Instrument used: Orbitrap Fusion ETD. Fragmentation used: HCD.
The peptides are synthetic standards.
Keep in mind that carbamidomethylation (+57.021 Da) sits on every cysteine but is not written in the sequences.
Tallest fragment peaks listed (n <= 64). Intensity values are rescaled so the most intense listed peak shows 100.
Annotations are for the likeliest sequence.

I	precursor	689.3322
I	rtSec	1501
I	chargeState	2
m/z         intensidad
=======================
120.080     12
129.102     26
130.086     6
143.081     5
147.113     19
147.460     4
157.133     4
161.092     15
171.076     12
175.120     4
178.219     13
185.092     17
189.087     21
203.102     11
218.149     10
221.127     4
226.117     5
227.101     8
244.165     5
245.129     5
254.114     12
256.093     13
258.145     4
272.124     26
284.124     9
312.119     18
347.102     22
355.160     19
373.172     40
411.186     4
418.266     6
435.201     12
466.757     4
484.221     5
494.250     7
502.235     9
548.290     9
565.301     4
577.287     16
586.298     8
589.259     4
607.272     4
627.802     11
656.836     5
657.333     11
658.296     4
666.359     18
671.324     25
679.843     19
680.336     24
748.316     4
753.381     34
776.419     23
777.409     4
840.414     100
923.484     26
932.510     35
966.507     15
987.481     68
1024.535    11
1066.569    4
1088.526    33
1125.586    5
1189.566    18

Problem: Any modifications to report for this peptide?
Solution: Yes, namely oxidation on M9.

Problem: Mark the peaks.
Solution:
mz,ion
147.113,y1
218.149,y2
418.266,y4
565.301,y5
753.381,y7
840.414,y8
987.481,y9
1088.526,y10
1189.566,y11
189.087,b2
129.102,y1-H2O
130.086,y1-NH3
776.419,y8-CH4SO
923.484,y9-CH4SO
1024.535,y10-CH4SO
1125.586,y11-CH4SO
171.076,b2-H2O
272.124,b3-H2O
373.172,b4-H2O
607.272,b6-H2O
161.092,a2
657.333,parent-CH4SO++
185.092,int(TT-H2O)
203.102,int(TT)
120.080,imm. F
777.409,y8-CH4SO 13C

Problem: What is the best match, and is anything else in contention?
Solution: STTTFSSTM[Oxidation]SLAK
How sure: very strong, 99%

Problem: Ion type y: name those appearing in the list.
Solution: y1, y2, y4, y5, y7, y8, y9, y10 and y11.